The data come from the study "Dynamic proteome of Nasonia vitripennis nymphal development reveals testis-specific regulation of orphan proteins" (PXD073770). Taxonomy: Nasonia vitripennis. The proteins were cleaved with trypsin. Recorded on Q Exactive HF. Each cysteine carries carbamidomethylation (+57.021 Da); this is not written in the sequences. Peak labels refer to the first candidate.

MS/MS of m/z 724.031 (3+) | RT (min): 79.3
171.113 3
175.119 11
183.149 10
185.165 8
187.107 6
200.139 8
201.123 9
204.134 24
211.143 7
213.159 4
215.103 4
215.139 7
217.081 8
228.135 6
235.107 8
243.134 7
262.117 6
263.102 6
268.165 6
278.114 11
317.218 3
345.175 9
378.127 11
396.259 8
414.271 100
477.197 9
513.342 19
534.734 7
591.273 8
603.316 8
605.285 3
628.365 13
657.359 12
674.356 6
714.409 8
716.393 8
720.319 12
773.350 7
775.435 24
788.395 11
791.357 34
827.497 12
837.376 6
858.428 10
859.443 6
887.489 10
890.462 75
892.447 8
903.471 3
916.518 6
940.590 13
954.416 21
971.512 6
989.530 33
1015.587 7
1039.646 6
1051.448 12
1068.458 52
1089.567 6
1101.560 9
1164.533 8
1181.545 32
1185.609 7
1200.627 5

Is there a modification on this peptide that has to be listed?
The answer is no.

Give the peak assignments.
414.271 = y4; 890.462 = y8; 1068.458 = b9; 791.357 = b7; 989.530 = y9; 1181.545 = b10; 204.134 = y2; 775.435 = y7; 954.416 = b8; 513.342 = y5; 628.365 = y6; 720.319 = b6; 278.114 = internal-YN; 378.127 = internal-DFD; 183.149 = internal-PI-CO; 345.175 = b3; 477.197 = internal-SEPY; 591.273 = b10^2+; 217.081 = internal-SE; 235.107 = internal-AY; 185.165 = internal-LV-CO; 396.259 = y4-H2O; 200.139 = internal-NL-CO; 211.143 = internal-PI; 534.734 = b9^2+; 773.350 = b7-H2O; 971.512 = y9-H2O; 228.135 = internal-NL; 263.102 = internal-DF; 187.107 = y2-NH3; 268.165 = internal-PIG; 213.159 = internal-LV; 215.103 = internal-VD; 317.218 = y3; 171.113 = internal-IG

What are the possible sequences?
KSEPYDAYNLVDFDVPIGK (0.99)

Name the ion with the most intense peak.
m/z 414.271 = y4; the last 4 residues (PIGK), charge 1+.